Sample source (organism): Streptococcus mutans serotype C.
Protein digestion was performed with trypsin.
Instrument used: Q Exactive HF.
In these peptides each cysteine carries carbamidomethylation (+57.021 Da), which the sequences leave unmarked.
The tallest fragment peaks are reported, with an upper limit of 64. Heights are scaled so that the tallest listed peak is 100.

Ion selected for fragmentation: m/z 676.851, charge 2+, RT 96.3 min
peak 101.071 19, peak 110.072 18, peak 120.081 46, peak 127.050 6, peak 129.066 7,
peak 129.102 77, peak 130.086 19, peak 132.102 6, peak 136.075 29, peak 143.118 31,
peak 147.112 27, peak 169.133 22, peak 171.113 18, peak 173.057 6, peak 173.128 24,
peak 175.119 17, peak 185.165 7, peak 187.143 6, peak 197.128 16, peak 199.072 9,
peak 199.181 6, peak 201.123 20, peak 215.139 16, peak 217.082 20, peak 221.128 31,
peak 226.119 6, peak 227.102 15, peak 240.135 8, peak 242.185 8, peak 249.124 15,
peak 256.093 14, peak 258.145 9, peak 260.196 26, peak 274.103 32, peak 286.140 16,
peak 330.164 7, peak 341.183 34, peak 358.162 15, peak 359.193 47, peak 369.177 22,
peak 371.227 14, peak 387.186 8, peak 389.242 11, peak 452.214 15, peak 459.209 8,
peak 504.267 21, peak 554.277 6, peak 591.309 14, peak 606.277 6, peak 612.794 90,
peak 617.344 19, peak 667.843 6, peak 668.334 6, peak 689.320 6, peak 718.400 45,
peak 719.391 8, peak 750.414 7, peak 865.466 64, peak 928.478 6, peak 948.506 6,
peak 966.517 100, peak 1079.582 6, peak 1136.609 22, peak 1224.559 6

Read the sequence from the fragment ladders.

The 2+ precursor ion, m/z 676.851, has neutral mass 1351.687 Da.

y series from the C-terminal end, starting value H2O + H+ (19.018):
y1 147.112: +128.094 = K
y2 260.196: +113.084 = L/I
y3 389.242: +129.046 = E
y4 504.267: +115.025 = D
y5 617.344: +113.077 = L/I
y6 718.400: +101.056 = T
y7 865.466: +147.066 = F
y8 966.517: +101.051 = T
y9 1079.582: +113.065 = L/I
y10 1136.609: +57.027 = G
Going from the last y ion to the whole peptide (MH+): 216.09 = possibly D + T, or E + S (order not shown)

Reading the b ions from the N-terminus, with a proton (1.007) as the start:
b2 217.082: +216.075 = possibly D + T, or E + S (order not shown)
b3 274.103: +57.021 = G
b4 387.186: +113.083 = L/I

Putting the steps together: [216.075 Da]GLTFTLDELK. This is not a full sequence. L = Leu or Ile.

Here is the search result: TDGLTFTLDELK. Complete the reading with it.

216.075 Da is TD, whose residues add up to 216.075.
Its calculated mass is 1351.687 Da, and the precursor gives 1351.687.

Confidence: 0.99
Assignments: imm F = 120.081; y1-H2O = 129.102; y1-NH3 = 130.086; internal GL-CO = 143.118; y1 = 147.112; internal GL = 171.113; internal DG = 173.057; internal LT-CO = 187.143; internal LT-H2O = 197.128; b2-H2O = 199.072; internal LT = 215.139; b2 = 217.082; internal TF-CO = 221.128; y2-H2O = 242.185; internal TF = 249.124; b3-H2O = 256.093; y2 = 260.196; b3 = 274.103; internal DGL = 286.140; internal TLD = 330.164; internal LDE = 358.162; a4 = 359.193; b4-H2O = 369.177; y3-H2O = 371.227; b4 = 387.186; y3 = 389.242; internal TLDE = 459.209; y4 = 504.267; y5 = 617.344; precursor-H2O++ = 667.843; precursor-NH3++ = 668.334; y6 = 718.400; y7 = 865.466; y8-H2O = 948.506; y8 = 966.517; y9 = 1079.582; y10 = 1136.609